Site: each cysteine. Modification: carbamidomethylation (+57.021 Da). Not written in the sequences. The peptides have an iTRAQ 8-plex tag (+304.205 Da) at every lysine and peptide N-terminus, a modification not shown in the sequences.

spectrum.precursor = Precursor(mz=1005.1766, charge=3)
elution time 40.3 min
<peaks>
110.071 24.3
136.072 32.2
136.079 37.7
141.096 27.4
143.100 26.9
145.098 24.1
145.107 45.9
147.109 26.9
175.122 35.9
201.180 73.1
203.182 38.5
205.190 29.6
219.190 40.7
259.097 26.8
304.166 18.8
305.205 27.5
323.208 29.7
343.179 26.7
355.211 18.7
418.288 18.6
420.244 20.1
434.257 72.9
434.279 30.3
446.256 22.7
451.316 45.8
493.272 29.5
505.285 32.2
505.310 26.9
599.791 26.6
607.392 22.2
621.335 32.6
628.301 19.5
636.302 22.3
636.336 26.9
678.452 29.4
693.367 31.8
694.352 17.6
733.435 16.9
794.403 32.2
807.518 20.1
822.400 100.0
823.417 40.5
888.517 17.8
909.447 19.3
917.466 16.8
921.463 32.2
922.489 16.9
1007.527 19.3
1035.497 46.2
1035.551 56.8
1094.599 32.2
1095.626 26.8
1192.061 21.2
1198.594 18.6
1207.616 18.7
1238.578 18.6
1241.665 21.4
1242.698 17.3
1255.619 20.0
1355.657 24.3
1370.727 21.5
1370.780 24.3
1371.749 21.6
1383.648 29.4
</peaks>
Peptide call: EAMGEVNYGAGFIEFSAEEAKR (confidence 99%)
Chemical formula: C119[13C]14H205N33[15N]2O42S | Theoretical neutral mass: 3012.5112 Da | Precursor error: -1.1 ppm | Matched intensity: 34% | Bond coverage: 14 of 21 | Order not fixed by the main ion series: G9-G11, F12-I13, S16-E19, A20-K21
Assigned peaks:
mz,ion
175.12,y1
678.45,y3
1094.60,y7
1241.67,y8
621.34,y8 2+
1370.73,y9
434.26,b1
505.29,b2
636.34,b3
693.37,b4
822.40,b5
921.46,b6
1035.50,b7
1198.59,b8
1383.65,b11
1238.58,b9-NH3
794.40,a5
1355.66,a11

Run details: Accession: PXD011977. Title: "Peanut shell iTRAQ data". The sample was prepared from Arachis hypogaea. Protein cleavage by trypsin. These spectra were measured on TripleTOF 5600.